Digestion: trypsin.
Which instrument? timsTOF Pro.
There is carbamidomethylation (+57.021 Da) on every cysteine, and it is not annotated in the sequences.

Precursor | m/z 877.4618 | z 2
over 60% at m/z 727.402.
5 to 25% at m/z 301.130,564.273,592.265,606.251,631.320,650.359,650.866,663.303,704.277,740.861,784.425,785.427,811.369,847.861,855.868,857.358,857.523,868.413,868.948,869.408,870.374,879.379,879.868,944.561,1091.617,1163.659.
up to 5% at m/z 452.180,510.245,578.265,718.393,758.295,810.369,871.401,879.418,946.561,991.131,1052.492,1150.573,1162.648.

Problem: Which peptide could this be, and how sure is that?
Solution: WNPGHAFSLQSIQLR (confidence 99%)

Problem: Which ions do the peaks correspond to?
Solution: 301.130 -> b2, 510.245 -> PGHAF internal, 564.273 -> a5, 592.265 -> b5, 650.359 -> y11++, 650.866 -> y11++ M+1, 663.303 -> b6, 718.393 -> y13-H2O++, 727.402 -> y13++, 784.425 -> y14++, 810.369 -> b7, 857.523 -> y7, 868.948 -> precursor-NH3++, 879.379 -> b8-H2O, 944.561 -> y8, 1091.617 -> y9, 1162.648 -> y10, 1163.659 -> y10 M+1

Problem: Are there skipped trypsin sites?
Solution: It has none.

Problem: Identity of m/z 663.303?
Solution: m/z 663.303 is due to b6, that is, the first 6 residues (WNPGHA), charge 1+.

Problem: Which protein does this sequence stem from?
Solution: tRNA (cytosine(34)-C(5))-methyltransferase (EDS130_LOCUS23967, A0A814ATB8, Adineta ricciae), residues 294 to 308 (other genes whose proteins hold it: 12).

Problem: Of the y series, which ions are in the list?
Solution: y7, y8, y9, y10, y11, y13 and y14.